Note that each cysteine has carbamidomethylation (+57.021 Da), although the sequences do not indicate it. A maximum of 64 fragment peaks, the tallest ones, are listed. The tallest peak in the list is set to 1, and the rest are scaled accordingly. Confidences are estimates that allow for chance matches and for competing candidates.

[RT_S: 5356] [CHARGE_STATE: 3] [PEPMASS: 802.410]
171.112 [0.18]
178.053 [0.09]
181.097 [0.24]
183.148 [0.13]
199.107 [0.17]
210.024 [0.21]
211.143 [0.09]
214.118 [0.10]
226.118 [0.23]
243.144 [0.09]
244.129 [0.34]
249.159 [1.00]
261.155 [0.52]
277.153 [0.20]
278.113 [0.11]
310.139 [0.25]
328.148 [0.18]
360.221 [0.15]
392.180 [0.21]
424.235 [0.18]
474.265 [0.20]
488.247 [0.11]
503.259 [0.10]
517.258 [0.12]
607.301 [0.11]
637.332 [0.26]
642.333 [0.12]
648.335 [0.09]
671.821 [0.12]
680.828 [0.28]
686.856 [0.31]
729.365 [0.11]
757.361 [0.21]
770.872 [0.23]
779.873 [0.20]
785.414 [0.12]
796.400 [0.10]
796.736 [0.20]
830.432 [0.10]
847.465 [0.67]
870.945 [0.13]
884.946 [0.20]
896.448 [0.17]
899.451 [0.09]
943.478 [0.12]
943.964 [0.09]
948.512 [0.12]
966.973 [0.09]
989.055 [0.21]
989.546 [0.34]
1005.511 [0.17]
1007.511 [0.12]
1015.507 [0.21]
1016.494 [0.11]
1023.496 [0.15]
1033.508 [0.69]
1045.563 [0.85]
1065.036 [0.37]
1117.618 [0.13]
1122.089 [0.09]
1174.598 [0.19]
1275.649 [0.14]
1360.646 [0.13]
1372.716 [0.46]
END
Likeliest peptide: YLDKQFTHPTEPTPIYNVNK - 99%
Formula: C111H165N27O33; Calculated monoisotopic mass: 2404.2063 Da; Explained intensity: 82%; Cleavages seen: 15 of 19; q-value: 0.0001; Residues whose order the peaks leave open: Y1-L2, F6-T7, P14-I15, N19-K20
Peak labels: y2+ +NK = 261.16, y3+ +V = 360.22, y4+ +N = 474.27, y5+ +Y = 637.33, y7+ +PI = 847.47, y7++ = 424.24, y8+ +T = 948.51, y9+ +P = 1045.56, y10+ +E = 1174.60, y11+ +T = 1275.65, y12+ +P = 1372.72, y12++ = 686.86, y16++ = 943.48, y17++ +K = 1007.51, y18++ +D = 1065.04, b2+ +YL = 277.15, b3+ +D = 392.18, b5+ +KQ = 648.34, b7+ +FT = 896.45, b8+ +H = 1033.51, b8++ = 517.26, b11+ +PTE = 1360.65, b11++ = 680.83, b13++ +PT = 779.87, b15++ +PI = 884.95, b17++ +YN = 1023.50, y2-H2O+ = 243.14, y2-NH3+ = 244.13, y7-NH3+ = 830.43, b8-H2O+ = 1015.51, b10-H2O++ = 607.30, b11-H2O++ = 671.82, b13-H2O++ = 770.87, a2+ = 249.16, a8+ = 1005.51, parent-H2O+++ = 796.40, parent-NH3+++ = 796.74, int. PT-CO = 171.11, int. PT-H2O = 181.10, int. PI-CO = 183.15, int. PT = 199.11, int. PI = 211.14, int. NV = 214.12, int. YN = 278.11, int. PTE-H2O = 310.14, int. PTE = 328.15, int. PIYN = 488.25

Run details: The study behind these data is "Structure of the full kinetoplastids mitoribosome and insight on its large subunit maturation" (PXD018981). The study covers Leishmania tarentolae and Trypanosoma cruzi cruzi. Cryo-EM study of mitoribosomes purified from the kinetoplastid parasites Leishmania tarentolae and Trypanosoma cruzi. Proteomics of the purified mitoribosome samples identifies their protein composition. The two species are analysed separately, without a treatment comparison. Digestion of the proteins employed trypsin. Which instrument? Q Exactive.